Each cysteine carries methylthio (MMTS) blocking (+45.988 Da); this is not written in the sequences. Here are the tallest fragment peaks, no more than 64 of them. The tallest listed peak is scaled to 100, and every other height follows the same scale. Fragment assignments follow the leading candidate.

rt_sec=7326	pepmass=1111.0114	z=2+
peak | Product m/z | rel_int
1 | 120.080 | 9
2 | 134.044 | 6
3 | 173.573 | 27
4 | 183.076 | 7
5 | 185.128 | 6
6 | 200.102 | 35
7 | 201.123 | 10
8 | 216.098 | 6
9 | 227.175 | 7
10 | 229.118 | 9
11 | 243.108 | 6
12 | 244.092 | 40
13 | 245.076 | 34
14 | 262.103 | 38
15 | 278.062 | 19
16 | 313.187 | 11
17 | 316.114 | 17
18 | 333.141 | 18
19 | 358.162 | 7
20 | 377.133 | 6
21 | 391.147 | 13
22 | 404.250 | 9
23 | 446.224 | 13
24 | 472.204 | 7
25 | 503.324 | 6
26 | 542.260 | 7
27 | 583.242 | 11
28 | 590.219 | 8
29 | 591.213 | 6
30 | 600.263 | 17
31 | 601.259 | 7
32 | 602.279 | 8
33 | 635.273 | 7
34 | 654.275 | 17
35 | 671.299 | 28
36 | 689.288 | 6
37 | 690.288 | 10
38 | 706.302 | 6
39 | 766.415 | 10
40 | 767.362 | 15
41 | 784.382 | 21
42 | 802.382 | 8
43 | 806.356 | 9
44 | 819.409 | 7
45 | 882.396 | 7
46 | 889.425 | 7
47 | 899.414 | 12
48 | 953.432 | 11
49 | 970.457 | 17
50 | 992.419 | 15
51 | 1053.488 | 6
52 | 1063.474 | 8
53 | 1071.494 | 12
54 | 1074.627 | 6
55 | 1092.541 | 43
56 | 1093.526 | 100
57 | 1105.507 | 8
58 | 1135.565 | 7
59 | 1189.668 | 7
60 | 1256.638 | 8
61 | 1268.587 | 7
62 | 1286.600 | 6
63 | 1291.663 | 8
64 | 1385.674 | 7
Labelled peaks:
y1 +D	134.044
y2 +Q	262.103
y3 +A	333.141
y4 +L	446.224
b2 +DL	229.118
b3 +E	358.162
b4 +N	472.204
b5 +Q	600.263
b6 +A	671.299
b7 +L	784.382
b8 +D	899.414
b9 +A	970.457
b10 +T	1071.494
b12 +SQ	1286.600
y2-H2O	244.092
y2-NH3	245.076
y3-NH3	316.114
b5-NH3	583.242
b6-NH3	654.275
b7-NH3	767.362
b9-NH3	953.432
b10-H2O	1053.488
b12-H2O	1268.587
a2	201.123
internal AL	185.128
internal QA	200.102
internal SQ	216.098
internal IL	227.175
internal NQ	243.108
internal CQ	278.062
internal QAL	313.187
internal QVC	377.133
internal CQI	391.147
Match: DLENQALDATSQVCQILAQD (0.99)
Formula: C90H149N25O36S2; Monoisotopic mass: 2220.0038 Da; Share of listed intensity explained: 56%; Precursor neutral mass: 2220.008 Da; Termini: one end was not made by the enzyme

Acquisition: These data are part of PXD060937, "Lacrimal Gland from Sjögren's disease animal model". The sample was obtained from Mus musculus. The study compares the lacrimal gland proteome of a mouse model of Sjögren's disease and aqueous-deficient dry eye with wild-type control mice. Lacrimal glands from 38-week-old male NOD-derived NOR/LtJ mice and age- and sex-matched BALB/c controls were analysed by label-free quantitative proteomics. Recorded for this sample: material: lacrimal gland; strain: BALB/c; health: healthy control; time: 38 weeks of age; extract: urea lysate, S-Trap tryptic digest. enzyme=trypsin. Fragmentation by HCD; spectra measured on Orbitrap Fusion ETD.